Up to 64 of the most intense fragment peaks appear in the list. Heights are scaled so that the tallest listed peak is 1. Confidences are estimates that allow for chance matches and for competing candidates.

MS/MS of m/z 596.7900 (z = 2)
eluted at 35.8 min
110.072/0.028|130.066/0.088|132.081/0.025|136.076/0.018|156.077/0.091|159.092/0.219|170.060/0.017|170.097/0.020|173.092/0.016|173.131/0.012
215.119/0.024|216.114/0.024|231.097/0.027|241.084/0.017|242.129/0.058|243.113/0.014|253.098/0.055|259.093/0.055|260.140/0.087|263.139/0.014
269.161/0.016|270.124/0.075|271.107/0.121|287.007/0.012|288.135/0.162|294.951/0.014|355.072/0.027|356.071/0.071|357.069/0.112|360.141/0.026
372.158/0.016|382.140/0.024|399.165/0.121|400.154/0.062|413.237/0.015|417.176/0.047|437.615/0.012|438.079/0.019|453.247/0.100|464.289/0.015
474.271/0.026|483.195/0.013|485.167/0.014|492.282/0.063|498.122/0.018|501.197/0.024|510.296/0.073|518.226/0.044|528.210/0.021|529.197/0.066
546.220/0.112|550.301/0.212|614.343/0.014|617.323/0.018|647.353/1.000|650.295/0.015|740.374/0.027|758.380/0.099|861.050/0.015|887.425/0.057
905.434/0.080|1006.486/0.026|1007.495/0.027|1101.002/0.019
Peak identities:
mz,ion
156.077,y1
269.161,y2
453.247,y4
550.301,y5
647.353,y6
905.434,y8
1006.486,y9
288.135,b2
417.176,b3
546.220,b4
758.380,y7-H2O
887.425,y8-H2O
270.124,b2-H2O
399.165,b3-H2O
528.210,b4-H2O
260.140,a2
518.226,a4
231.097,int TE
241.084,int EE-H2O
259.093,int EE
360.141,int TEE
492.282,int PPPSL
110.072,H immonium
159.092,W immonium
1007.495,y9 isotope
Match: WTEEPPPSLH
Assignment confidence: 90%
Modified residues: none; Formula: C55H77N13O17; Theoretical neutral mass: 1191.5560 Da; Bonds covered: 8 of 9; From protein: Trafficking protein particle complex subunit 10 (TRAPPC10, P48553); Taxon: Homo sapiens; Observed mass: 1191.565 Da; Residues the ladder does not order: P7-S8

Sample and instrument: Organism(s): Homo sapiens. Spectra were acquired by HCD fragmentation.